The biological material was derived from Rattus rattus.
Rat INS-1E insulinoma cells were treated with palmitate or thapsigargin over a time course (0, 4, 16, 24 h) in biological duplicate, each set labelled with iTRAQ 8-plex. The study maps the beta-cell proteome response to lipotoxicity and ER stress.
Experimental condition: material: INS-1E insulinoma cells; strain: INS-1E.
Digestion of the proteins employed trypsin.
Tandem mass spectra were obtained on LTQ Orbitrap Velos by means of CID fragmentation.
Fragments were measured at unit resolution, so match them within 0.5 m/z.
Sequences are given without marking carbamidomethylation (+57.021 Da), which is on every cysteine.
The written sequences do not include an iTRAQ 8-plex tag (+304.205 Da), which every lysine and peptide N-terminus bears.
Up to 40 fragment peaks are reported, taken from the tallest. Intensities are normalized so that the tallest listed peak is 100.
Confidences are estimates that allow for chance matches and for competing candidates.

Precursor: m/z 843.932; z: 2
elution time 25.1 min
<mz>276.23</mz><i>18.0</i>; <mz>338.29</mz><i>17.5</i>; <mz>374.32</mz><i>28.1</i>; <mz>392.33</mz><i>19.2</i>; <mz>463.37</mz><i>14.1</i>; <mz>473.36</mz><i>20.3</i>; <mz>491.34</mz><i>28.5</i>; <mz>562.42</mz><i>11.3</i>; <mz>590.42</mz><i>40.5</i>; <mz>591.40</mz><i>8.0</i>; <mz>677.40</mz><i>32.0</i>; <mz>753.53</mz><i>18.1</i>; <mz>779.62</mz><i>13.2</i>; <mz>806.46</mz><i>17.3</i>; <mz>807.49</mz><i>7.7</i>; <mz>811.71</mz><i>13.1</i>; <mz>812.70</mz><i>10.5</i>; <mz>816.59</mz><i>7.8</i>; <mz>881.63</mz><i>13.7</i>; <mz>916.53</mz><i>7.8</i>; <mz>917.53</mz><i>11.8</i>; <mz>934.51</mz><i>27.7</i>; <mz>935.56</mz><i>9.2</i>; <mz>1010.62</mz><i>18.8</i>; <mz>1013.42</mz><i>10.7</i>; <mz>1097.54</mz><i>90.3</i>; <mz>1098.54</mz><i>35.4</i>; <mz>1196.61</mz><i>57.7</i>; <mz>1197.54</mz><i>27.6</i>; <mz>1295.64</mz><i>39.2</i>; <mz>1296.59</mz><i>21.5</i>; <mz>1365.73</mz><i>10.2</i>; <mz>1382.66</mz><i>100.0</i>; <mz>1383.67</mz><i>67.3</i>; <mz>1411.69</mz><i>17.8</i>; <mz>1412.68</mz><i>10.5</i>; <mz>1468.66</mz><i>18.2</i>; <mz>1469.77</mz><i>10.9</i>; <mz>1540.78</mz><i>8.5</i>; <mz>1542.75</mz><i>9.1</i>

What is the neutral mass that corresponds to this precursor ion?
1685.849 Da, the result of (m/z minus 1.00728) times 2.

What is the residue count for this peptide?
A total of 12 residues.

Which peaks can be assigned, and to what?
276.23 [y2]; 677.40 [y6]; 806.46 [y7]; 934.51 [y8]; 1097.54 [y9]; 1196.61 [y10]; 1295.64 [y11]; 392.33 [b1]; 491.34 [b2]; 590.42 [b3]; 753.53 [b4]; 881.63 [b5]; 1010.62 [b6]; 1411.69 [b10]; 916.53 [y8-H2O]; 917.53 [y8-NH3]; 473.36 [b2-H2O]; 463.37 [a2]; 562.42 [a3]; 591.40 [b3 M+1]; 807.49 [y7 M+1]; 935.56 [y8 M+1]; 1098.54 [y9 M+1]; 1197.54 [y10 M+1]; 1296.59 [y11 M+1]; 1412.68 [b10 M+1]

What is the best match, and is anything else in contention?
SVVYQETNGETR
Probability: 0.99

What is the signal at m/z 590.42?
The ion b3 accounts for m/z 590.42: the first 3 residues (SVV), charge 1+.

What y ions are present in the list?
y2, y6, y7, y8, y9, y10 and y11.

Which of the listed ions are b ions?
b1, b2, b3, b4, b5, b6 and b10.